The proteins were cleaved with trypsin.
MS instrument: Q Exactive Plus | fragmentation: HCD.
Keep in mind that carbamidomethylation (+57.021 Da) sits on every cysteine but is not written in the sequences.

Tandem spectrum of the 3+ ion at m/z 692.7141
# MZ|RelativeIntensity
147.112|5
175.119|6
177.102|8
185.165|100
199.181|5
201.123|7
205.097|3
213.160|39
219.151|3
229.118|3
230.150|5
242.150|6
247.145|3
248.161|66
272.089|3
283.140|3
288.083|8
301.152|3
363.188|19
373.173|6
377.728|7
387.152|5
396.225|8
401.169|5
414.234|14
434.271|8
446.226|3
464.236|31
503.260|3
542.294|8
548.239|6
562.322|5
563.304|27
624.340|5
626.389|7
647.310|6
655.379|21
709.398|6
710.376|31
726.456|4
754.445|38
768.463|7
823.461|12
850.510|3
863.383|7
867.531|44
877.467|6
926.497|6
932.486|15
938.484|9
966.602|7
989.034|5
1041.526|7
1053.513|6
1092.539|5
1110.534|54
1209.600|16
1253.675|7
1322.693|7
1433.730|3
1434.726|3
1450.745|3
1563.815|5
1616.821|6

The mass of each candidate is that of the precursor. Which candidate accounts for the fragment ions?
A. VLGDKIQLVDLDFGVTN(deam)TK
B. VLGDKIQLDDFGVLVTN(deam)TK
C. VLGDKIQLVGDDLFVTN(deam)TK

Selected: C, VLGDKIQLVGDDLFVTN(deam)TK.

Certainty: almost certain, 99%
Assignments:
y1+: 147.112
a2+: 185.165
internal VT: 201.123
b2+: 213.160
internal FV-CO: 219.151
internal DL: 229.118
y2-H2O+: 230.150
internal IQ: 242.150
internal FV: 247.145
y2+: 248.161
internal GDD: 288.083
internal GDK: 301.152
y3+: 363.188
b7++: 377.728
internal VGDD: 387.152
internal GDDL: 401.169
internal LGDK: 414.234
b8++: 434.271
y4-H2O+: 446.226
y4+: 464.236
y5+: 563.304
b6+: 626.389
y6+: 710.376
a7+: 726.456
b7+: 754.445
y7+: 823.461
b8-NH3+: 850.510
b8+: 867.531
y17++: 932.486
y8+: 938.484
b9+: 966.602
y18++: 989.034
y9+: 1053.513
y10+: 1110.534
y11+: 1209.600
b12+: 1253.675
y12+: 1322.693
y13-NH3+: 1433.730
y13-NH3+ 13C: 1434.726
y13+: 1450.745
y14+: 1563.815